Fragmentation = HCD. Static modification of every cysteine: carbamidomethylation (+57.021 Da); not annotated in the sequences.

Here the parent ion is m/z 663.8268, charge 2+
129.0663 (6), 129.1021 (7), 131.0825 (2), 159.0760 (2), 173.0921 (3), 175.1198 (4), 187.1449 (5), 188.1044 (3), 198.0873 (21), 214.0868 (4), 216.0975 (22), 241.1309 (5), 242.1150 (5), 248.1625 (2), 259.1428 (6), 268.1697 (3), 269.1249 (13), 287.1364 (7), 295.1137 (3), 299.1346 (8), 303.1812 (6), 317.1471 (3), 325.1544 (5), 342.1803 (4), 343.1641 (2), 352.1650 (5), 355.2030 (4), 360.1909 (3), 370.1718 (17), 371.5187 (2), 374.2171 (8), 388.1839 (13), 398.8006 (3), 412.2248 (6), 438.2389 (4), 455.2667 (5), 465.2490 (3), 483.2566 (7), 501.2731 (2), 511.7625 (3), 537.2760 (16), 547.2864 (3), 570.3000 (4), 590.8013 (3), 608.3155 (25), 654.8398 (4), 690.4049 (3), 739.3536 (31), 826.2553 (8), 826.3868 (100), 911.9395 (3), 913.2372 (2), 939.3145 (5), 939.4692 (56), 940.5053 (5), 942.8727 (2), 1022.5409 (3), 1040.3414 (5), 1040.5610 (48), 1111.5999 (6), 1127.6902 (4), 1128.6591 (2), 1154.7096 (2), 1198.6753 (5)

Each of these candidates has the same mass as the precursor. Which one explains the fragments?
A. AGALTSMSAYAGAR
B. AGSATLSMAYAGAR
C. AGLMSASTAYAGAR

AGSATLSMAYAGAR, labeled B. Matched b and y ions by option: 8 for A, 13 for B and 6 for C.

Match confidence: 0.99
What each peak is: 129.0663 = b(2) | 131.0825 = internal SA-28 | 159.0760 = internal SA | 173.0921 = internal AT | 175.1198 = y(1) | 188.1044 = a(3) | 198.0873 = b(3)-18 | 216.0975 = b(3) | 259.1428 = a(4) | 269.1249 = b(4)-18 | 287.1364 = b(4) | 303.1812 = y(3) | 317.1471 = internal GSAT | 360.1909 = a(5) | 370.1718 = b(5)-18 | 374.2171 = y(4) | 388.1839 = b(5) | 483.2566 = b(6)-18 | 501.2731 = b(6) | 511.7625 = y(10)-18^2+ | 537.2760 = y(5) | 547.2864 = y(11)-18^2+ | 590.8013 = y(12)-18^2+ | 608.3155 = y(6) | 739.3536 = y(7) | 826.3868 = y(8) | 939.4692 = y(9)